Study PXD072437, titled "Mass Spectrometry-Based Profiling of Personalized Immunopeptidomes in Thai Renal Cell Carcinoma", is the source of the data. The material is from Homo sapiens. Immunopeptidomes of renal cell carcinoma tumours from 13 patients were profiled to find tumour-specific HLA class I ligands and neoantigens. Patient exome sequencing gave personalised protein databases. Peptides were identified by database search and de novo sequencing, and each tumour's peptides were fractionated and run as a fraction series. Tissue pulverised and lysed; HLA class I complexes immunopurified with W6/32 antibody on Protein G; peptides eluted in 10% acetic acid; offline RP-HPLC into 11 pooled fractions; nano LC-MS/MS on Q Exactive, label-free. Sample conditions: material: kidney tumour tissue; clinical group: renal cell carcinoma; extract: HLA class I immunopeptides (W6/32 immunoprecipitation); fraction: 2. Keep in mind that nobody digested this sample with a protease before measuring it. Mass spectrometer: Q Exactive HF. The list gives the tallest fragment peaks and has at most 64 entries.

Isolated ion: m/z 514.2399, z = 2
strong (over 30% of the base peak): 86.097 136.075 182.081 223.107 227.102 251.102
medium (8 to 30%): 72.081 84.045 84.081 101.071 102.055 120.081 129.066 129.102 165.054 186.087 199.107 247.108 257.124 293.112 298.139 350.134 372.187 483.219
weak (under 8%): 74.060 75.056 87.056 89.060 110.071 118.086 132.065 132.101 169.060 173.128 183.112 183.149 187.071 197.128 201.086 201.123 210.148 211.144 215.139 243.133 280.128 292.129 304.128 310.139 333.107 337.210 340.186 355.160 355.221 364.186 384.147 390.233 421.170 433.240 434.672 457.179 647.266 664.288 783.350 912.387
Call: SYLPEAGQY [strong, 95%]
PTMs: none
Share of listed intensity explained: 72%
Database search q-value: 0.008
Residues the ladder does not order: S1-Y2, P4-G7
What each peak is: 84.05 -> imm(E-H2O) | 86.10 -> imm(L/I) | 101.07 -> imm(Q) | 102.06 -> imm(E) | 129.07 -> internal AG | 136.08 -> imm(Y) | 182.08 -> y1 | 183.15 -> internal LP-CO | 186.09 -> internal GQ | 199.11 -> internal PE-CO | 201.09 -> internal EA | 211.14 -> internal LP | 223.11 -> a2 | 227.10 -> internal PE | 251.10 -> b2 | 257.12 -> internal AGQ | 280.13 -> internal PEA-H2O | 292.13 -> y2-H2O | 293.11 -> y2-NH3 | 298.14 -> internal PEA | 310.14 -> y2 | 340.19 -> internal LPE | 350.13 -> y3-NH3 | 355.16 -> internal PEAG | 364.19 -> b3 | 421.17 -> y4-NH3 | 483.22 -> internal PEAGQ | 647.27 -> y6-NH3 | 664.29 -> y6